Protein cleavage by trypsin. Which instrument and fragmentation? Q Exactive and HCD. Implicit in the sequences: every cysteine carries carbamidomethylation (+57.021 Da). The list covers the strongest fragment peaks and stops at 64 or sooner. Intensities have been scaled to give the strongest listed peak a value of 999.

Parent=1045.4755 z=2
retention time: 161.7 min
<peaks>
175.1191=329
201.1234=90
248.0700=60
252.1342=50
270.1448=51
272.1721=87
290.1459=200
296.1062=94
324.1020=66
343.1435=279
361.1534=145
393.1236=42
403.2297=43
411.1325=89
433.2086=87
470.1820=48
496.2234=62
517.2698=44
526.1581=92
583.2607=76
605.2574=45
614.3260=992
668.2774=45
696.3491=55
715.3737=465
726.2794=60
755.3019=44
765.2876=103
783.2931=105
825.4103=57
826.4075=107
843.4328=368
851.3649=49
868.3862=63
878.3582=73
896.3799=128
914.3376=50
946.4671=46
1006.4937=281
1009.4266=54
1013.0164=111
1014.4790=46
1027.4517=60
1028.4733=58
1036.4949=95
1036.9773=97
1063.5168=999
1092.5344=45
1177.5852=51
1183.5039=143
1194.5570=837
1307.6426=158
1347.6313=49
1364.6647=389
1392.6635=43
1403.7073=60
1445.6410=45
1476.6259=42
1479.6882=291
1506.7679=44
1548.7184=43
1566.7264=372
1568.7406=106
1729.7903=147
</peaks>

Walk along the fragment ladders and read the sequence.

The precursor, m/z 1045.4755 with charge state 2+, has neutral mass 2088.936 Da.

Take water plus a proton (19.018) as the start and read the y series from the C-terminus:
y1 175.1191: +156.1013 = R
y2 290.1459: +115.0268 = D
y3 403.2297: +113.0838 = L/I
y4 517.2698: +114.0401 = N
y5 614.3260: +97.0562 = P
y6 715.3737: +101.0477 = T
y7 843.4328: +128.0591 = Q
y8 1006.4937: +163.0609 = Y
y9 1063.5168: +57.0231 = G
y10 1194.5570: +131.0402 = M
y11 1307.6426: +113.0856 = L/I
y12 1364.6647: +57.0221 = G
y13 1479.6882: +115.0235 = D
y14 1566.7264: +87.0382 = S
y15 1729.7903: +163.0639 = Y
Remaining mass between the last y ion and MH+: 360.15 = an unread stretch

Reading from the N-terminal end, the b series starts at a proton (1.007):
b2 201.1234: +200.1161 = a gap consistent with L/I + S, or T + V
b3 361.1534: +160.0300 = C(+57.02)
b ion 726.2794: +365.1260 = an unread stretch
b ion 783.2931: +57.0137 = G
b ion 896.3799: +113.0868 = L/I
b ion 1476.6259: +580.2460 = an unread stretch

So far the sequence reads {200.1161}CYSDGLMGYQTPNLDR, with masses in place of the unread parts. L = Leu or Ile.

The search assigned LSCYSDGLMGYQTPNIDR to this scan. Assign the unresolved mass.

- LS: calculated 200.116, observed 200.1161
The peptide's calculated mass is 2088.924 Da.

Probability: 0.99
Matched peaks:
y9: 1063.52
y5: 614.33
y10: 1194.56
y6: 715.37
y12: 1364.66
y14: 1566.73
y7: 843.43
y1: 175.12
y13: 1479.69
y8: 1006.49
b3-H2O: 343.14
y2: 290.15
y11: 1307.64
y15: 1729.79
b3: 361.15
b8: 896.38
y7-NH3: 826.41
b7: 783.29
b7-H2O: 765.29
int(CY-CO): 296.11
int(CYSD): 526.16
b2: 201.12
int(SCY): 411.13
int(CY): 324.10
a8: 868.39
b6: 726.28
int(SC): 248.07
y12-NH3: 1347.63
a7: 755.30
y4: 517.27
y3: 403.23
y14-H2O: 1548.72
b13: 1476.63
int(SCY-H2O): 393.12